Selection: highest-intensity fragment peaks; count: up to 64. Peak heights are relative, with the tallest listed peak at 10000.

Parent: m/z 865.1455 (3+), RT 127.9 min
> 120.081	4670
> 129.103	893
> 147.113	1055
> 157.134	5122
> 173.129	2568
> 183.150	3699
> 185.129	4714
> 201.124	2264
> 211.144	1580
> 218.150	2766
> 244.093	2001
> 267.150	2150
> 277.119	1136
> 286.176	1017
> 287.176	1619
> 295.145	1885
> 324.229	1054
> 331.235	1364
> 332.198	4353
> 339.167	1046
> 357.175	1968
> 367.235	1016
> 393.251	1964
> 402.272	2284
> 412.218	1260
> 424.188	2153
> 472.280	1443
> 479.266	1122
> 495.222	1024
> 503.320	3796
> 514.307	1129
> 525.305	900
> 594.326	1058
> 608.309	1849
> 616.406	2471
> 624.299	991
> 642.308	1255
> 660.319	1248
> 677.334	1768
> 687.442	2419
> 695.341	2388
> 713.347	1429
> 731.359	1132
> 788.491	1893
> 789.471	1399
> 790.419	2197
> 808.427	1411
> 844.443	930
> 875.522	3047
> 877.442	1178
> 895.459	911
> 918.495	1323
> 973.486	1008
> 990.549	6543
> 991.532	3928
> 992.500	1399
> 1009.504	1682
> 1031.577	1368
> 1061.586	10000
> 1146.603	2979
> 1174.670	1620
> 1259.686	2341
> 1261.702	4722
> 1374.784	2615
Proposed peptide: AIFFESISNPIISIADSTAITAIAK
Reliability: 0.99
Mods: none
Calculated mass: 2592.4051 Da
Matched intensity: 71%
Cleavages seen: 22 of 24
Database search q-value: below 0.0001
Protein: O-acetylhomoserine (Thiol)-lyase (metY, A0AAI8ML10)
Location: 153-177
Observed mass: 2592.415 Da
Order not shown by the fragments: A1-I2, P10-I11
Assigned peaks:
  147.113 y1 +K
  218.150 y2 +A
  331.235 y3 +I
  402.272 y4 +A
  503.320 y5 +T
  616.406 y6 +I
  687.442 y7 +A
  788.491 y8 +T
  875.522 y9 +S
  990.549 y10 +D
  1061.586 y11 +A
  1174.670 y12 +I
  1261.702 y13 +S
  1374.784 y14 +I
  185.129 b2 +AI
  332.198 b3 +F
  479.266 b4 +F
  608.309 b5 +E
  695.341 b6 +S
  808.427 b7 +I
  895.459 b8 +S
  1009.504 b9 +N
  129.103 y1-H2O
  201.124 y2-NH3
  677.334 b6-H2O
  790.419 b7-H2O
  877.442 b8-H2O
  157.134 a2
  183.150 int. PI-CO
  211.144 int. PI
  267.150 int. FF-CO
  277.119 int. FE
  286.176 int. TAI
  295.145 int. FF
  324.229 int. PII
  412.218 int. ISNP
  424.188 int. FFE
  120.081 F immonium

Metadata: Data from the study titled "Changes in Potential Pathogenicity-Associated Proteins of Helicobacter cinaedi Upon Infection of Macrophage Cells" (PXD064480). The sample was sourced from Helicobacter cinaedi CCUG 18818 = ATCC BAA-847. Sample details: strain: ATCC BAA-847. Proteins were cut into peptides with trypsin. Instrument | Q Exactive HF.